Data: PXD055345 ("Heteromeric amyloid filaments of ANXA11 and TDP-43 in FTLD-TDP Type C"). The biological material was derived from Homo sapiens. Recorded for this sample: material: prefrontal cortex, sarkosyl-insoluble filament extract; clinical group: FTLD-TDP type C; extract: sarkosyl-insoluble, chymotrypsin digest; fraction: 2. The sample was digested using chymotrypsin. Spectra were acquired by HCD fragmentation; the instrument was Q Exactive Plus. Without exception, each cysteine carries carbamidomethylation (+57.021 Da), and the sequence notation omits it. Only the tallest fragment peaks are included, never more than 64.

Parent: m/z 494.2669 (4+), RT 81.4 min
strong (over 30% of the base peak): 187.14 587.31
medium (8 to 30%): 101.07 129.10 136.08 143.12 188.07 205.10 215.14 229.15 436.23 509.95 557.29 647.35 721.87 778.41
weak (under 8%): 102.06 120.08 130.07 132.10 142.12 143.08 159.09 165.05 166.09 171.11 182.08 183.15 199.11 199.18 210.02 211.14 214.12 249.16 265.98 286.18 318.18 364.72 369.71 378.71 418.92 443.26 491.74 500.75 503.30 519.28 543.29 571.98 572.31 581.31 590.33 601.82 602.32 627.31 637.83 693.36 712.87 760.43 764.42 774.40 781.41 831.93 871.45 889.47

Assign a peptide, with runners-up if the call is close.
TIPTCRKLDELGSKGLW (high, 99%)

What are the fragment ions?
y1 +W = 205.10; y2 +L = 318.18; y4 +KG = 503.30; y5 +S = 590.33; y6 +G = 647.35; y7 +L = 760.43; y8 +E = 889.47; y13^2+ = 781.41; y14^2+ +T = 831.93; y15^3+ +P = 587.31; b2 +TI = 215.14; b9^2+ = 543.29; y15-H2O^2+ = 871.45; a2 = 187.14; internal LG-CO = 143.12; internal LG = 171.11; internal IP-CO = 183.15; internal PT = 199.11; internal IP = 211.14; imm(E) = 102.06; imm(W) = 159.09

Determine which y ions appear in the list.
y1, y2, y4, y5, y6, y7, y8, y13, y14 and y15.

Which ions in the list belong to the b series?
b2 and b9.